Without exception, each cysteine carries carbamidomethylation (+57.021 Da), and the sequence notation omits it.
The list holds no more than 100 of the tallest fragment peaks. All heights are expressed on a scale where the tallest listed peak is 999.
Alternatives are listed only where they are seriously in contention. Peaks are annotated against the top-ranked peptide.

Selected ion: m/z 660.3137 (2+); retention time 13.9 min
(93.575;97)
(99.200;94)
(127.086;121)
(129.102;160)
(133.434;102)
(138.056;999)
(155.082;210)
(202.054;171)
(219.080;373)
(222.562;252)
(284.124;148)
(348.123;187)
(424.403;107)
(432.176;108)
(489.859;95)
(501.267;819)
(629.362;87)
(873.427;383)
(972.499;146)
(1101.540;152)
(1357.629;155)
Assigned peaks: y1-H2O 129.10, b2-CH4SO 155.08, b2 219.08, b3-CH4SO 284.12, b3 348.12, y4 501.27, y5 629.36, y7 873.43, y8 972.50, y9 1101.54
Sequence: AM[+15.9949]EVDEKPQEK, 0.99
PTMs: oxidation on M2 | Molecular formula: C54H90N14O22S | Theoretical neutral mass: 1318.6075 Da | Intensity explained: 54% | Cleavages seen: 5 of 10 | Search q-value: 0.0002 | Taxon: Sordaria macrospora | Precursor neutral mass: 1318.613 Da | Residues the ladder does not order: A1-M2, D5-E6, P8-K11

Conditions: The sample material stems from Sordaria macrospora. The sample: genotype: wild type; medium: SWG medium. The protease here was trypsin. MS/MS on Q Exactive HF, fragmentation by HCD.